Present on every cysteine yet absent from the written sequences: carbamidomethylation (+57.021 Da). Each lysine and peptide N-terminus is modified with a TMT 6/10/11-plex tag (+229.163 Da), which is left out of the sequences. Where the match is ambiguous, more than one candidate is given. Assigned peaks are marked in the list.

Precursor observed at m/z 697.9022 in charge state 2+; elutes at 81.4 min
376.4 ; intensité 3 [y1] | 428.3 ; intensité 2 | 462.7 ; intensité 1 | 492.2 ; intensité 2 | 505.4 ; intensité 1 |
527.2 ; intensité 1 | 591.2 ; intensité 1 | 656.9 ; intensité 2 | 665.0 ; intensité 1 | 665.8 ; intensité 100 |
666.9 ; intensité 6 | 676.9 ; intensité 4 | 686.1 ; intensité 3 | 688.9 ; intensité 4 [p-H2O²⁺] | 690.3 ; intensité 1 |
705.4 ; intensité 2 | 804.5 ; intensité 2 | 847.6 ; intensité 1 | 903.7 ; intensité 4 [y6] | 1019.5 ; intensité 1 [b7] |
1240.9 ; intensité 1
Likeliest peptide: M(ox)DVVSIEK - probable, 90%
Formula: C55[13C]8H109N11[15N]2O19S
Error: +0.4 ppm
Explained intensity: 8%
Protein's organism: Paratrimastix pyriformis
Neutral mass: 1393.790 Da
Peptide ends: one end was not made by the enzyme
Order not shown by the fragments: M1-D2, V3-E7

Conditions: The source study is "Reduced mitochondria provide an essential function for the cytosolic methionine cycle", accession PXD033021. Sample origin: Paratrimastix pyriformis. Recorded for this sample: material: cells; tmt channels: differential centrifugation subcellular fractions (LOPIT). Digested with trypsin. Instrument = Orbitrap Fusion; fragmentation = CID. Fragment masses are of low resolution, good to about 0.5 m/z.